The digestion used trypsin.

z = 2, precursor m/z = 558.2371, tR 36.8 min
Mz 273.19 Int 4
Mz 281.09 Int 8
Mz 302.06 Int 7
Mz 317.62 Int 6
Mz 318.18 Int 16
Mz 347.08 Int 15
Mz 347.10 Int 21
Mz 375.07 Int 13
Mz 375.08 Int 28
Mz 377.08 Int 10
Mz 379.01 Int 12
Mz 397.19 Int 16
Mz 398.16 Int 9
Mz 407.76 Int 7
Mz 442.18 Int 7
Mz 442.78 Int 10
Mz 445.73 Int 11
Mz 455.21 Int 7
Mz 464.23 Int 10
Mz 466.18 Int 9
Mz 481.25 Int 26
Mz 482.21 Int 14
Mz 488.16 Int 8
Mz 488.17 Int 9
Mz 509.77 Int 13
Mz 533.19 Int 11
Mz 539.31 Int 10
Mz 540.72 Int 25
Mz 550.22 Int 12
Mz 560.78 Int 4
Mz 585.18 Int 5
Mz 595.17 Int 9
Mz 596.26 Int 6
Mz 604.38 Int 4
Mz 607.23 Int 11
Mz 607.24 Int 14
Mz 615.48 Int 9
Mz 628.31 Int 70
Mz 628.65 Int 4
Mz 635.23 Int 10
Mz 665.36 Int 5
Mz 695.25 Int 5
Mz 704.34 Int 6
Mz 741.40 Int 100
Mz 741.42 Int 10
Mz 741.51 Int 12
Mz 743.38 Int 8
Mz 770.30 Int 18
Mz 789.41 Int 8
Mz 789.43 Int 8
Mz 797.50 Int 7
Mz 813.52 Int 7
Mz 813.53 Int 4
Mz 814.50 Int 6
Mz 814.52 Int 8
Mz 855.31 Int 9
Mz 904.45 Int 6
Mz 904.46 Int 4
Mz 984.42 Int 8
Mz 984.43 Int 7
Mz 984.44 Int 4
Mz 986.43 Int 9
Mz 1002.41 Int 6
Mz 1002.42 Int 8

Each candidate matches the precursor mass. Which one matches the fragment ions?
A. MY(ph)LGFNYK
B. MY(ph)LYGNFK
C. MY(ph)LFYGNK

Option C. The number of matched b and y ions is 5 for A, 5 for B and 9 for C.

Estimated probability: 0.99
Fragment annotation: {"318.18": "y3", "481.25": "y4", "628.31": "y5", "741.40": "y6", "984.42": "y7", "375.08": "b2", "488.16": "b3", "635.23": "b4", "855.31": "b6", "347.08": "a2", "482.21": "int(FYGN)"}